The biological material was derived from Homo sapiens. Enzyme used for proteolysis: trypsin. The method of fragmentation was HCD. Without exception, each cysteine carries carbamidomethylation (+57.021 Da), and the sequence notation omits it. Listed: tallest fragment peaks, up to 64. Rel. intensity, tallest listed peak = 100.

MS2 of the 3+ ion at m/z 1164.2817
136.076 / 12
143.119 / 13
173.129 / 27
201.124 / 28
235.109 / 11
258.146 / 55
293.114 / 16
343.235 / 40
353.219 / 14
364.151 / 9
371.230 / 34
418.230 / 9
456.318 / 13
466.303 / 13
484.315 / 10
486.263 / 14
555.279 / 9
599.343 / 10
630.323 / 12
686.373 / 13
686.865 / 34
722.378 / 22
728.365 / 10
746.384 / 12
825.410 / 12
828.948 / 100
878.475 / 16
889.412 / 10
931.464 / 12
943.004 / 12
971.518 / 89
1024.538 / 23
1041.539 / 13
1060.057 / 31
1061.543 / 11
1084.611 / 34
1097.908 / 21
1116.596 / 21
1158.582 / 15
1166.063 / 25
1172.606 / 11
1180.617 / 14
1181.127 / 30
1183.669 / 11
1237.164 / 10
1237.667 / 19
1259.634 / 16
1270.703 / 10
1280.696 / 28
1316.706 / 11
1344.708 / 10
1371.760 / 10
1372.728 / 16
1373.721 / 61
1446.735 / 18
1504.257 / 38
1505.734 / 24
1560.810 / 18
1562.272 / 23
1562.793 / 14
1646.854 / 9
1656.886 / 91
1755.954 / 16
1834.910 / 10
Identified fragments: 418.230 (y4) | 971.518 (y9) | 486.263 (y9 2+) | 1084.611 (y10) | 1183.669 (y11) | 1270.703 (y12) | 1371.760 (y13) | 686.373 (y13 2+) | 1656.886 (y16) | 828.948 (y16 2+) | 1755.954 (y17) | 878.475 (y17 2+) | 943.004 (y18 2+) | 1024.538 (y19 2+) | 1060.057 (y20 2+) | 1116.596 (y21 2+) | 1180.617 (y22 2+) | 1237.164 (y23 2+) | 1280.696 (y24 2+) | 1344.708 (y26 2+) | 1446.735 (y28 2+) | 1504.257 (y29 2+) | 1560.810 (y30 2+) | 201.124 (b2) | 258.146 (b3) | 371.230 (b4) | 484.315 (b5) | 599.343 (b6) | 746.384 (b7) | 931.464 (b10) | 1259.634 (b13) | 1372.728 (b14) | 1834.910 (b18) | 353.219 (b4-H2O) | 466.303 (b5-H2O) | 728.365 (b7-H2O) | 173.129 (a2) | 343.235 (a4) | 456.318 (a5) | 1158.582 (precursor-NH3 3+) | 235.109 (int AY) | 293.114 (int YE) | 364.151 (int AYE) | 136.076 (Imm-Y) | 1181.127 (y22 2+ isotope) | 1237.667 (y23 2+ isotope)
Possible peptides:
1. TVGILDM[Oxidation]GGASLQIAYEVPTSTSVLPAKQEEAAK	0.99
Elemental formula: C152H252N38O53S | Monoisotopic mass: 3489.7913 Da | Matched intensity: 76% | From protein: Ectonucleoside triphosphate diphosphohydrolase 7 (ENTPD7, Q9NQZ7) | Residues: 253-286 | Taxon: Homo sapiens | Measured neutral mass: 3489.823 Da | Residues whose order the peaks leave open: T1-V2, G9-A10, P19-S21, P26-E30, E31-K34